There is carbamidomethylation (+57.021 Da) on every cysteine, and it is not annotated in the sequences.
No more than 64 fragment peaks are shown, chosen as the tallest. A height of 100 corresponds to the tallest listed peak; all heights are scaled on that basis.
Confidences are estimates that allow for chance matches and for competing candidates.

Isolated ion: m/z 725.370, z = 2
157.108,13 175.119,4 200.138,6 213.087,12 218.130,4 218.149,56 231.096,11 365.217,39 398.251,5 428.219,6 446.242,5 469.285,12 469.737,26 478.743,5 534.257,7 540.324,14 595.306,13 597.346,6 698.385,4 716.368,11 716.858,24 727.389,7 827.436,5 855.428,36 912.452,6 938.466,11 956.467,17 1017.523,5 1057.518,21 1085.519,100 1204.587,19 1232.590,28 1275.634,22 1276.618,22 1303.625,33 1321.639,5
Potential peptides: {"RQLAAGEETEFAK": "99%"}
Mods: none; Theoretical neutral mass: 1448.7260 Da; Intensity explained: 85%; Bonds covered: 9 of 12; Source protein: NADH:ubiquinone oxidoreductase 41 kD complex I subunit (nuoE, Q5LPR9); Residues: 392-404; Taxon: Ruegeria pomeroyi; Residues the ladder does not order: R1-L3
Peak labels: 200.14 (y2-H2O), 213.09 (int(ET-H2O)), 218.15 (y2), 231.10 (int(ET)), 365.22 (y3), 398.25 (b3), 428.22 (b8²⁺), 469.29 (b4), 469.74 (b9-H2O²⁺), 478.74 (b9²⁺), 534.26 (b10-H2O²⁺), 540.32 (b5), 595.31 (y5), 597.35 (b6), 716.37 (prec-H2O²⁺), 716.86 (prec-NH3²⁺), 827.44 (a8), 855.43 (b8), 938.47 (b9-H2O), 1057.52 (a10), 1085.52 (b10), 1204.59 (a11), 1232.59 (b11), 1275.63 (a12), 1303.63 (b12)

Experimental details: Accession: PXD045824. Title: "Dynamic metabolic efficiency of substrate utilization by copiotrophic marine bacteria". The study covers Alteromonas macleodii and Ruegeria pomeroyi DSS-3. Sample conditions: strain: DSS-3; material: cells; medium: acetate. Protein cleavage by trypsin. Instrument = Orbitrap Fusion.